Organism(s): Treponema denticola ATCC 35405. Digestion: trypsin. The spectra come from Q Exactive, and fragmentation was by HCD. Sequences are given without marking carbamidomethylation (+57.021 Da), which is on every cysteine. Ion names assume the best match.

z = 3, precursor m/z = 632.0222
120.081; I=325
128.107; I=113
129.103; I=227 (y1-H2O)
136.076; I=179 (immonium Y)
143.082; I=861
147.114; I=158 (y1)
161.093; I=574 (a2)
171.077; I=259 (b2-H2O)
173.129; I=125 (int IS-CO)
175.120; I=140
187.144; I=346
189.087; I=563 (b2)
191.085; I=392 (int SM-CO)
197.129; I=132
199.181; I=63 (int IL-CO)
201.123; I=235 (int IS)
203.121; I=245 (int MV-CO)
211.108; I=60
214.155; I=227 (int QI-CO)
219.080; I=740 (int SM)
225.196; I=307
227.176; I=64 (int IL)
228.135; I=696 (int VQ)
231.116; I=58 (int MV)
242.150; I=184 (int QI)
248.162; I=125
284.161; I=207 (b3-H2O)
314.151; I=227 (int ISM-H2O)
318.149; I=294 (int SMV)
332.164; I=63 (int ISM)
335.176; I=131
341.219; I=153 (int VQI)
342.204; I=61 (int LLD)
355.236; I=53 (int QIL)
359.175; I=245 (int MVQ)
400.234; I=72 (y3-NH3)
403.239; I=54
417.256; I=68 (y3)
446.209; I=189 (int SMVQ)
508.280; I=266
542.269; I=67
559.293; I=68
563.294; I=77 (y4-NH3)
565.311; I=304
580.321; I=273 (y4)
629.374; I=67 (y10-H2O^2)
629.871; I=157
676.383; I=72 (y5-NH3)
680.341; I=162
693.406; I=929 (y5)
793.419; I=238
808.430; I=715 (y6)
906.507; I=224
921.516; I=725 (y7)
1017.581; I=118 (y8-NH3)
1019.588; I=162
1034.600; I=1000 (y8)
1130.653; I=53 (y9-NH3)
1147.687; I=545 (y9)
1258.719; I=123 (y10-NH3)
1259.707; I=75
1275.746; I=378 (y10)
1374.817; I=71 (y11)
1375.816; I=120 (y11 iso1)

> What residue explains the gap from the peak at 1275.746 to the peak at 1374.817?
They sit 99.071 apart, and that matches valine (V) (residue mass 99.068).

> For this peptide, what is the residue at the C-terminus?
Lysine, K.

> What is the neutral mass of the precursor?
Evaluating 3 × (m/z − 1.00728) gives 1893.045 Da.

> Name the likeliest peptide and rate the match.
#1 STISMVQILLDLYNRK [99%]

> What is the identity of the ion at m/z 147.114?
Ion: y1. m/z: 147.114. Corresponds to the last residue (K), charge 1+.